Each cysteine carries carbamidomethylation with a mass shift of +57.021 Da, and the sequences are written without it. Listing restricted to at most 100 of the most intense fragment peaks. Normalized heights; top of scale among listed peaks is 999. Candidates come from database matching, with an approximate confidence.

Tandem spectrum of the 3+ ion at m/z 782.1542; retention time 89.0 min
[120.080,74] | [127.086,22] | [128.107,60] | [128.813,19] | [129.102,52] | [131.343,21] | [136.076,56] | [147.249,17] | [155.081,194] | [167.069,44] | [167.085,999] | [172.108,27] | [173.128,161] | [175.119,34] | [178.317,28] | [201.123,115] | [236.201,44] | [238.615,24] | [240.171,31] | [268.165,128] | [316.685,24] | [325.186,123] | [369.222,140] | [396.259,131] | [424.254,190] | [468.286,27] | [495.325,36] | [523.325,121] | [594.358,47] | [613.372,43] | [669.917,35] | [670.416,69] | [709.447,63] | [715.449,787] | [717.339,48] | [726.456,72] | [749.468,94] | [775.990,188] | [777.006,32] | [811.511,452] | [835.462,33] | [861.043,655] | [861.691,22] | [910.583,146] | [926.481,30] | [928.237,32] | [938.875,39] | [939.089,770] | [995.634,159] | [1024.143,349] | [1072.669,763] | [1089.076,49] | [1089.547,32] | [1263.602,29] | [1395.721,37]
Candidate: VTPGLGVVAVLLLFLVVREPPR
Confidence: secure
Modifications: none
Precursor error: +0.1 ppm
Intensity explained: 72%
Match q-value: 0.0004
Protein's organism: Homo sapiens
Stretches of unproven order: V1-T2, L13-E19
Peak labels: y1 = 175.12; y3 = 369.22; y10²⁺ = 613.37; y11²⁺ = 669.92; y12²⁺ = 726.46; y13²⁺ = 775.99; y14²⁺ = 811.51; y15²⁺ = 861.04; y16²⁺ = 910.58; y17²⁺ = 939.09; y18²⁺ = 995.63; y19²⁺ = 1024.14; y20²⁺ = 1072.67; y20³⁺ = 715.45; b2 = 201.12; b5 = 468.29; a2 = 173.13; int PG-CO = 127.09; int PG = 155.08; int PGL = 268.17; int PGLG = 325.19; int PGLGV = 424.25; int PGLGVV = 523.33; imm(F) = 120.08

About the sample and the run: Sampled organism(s): Homo sapiens. Proteins were subjected to digestion with trypsin. Note that the data were acquired on Orbitrap Fusion Lumos with HCD fragmentation.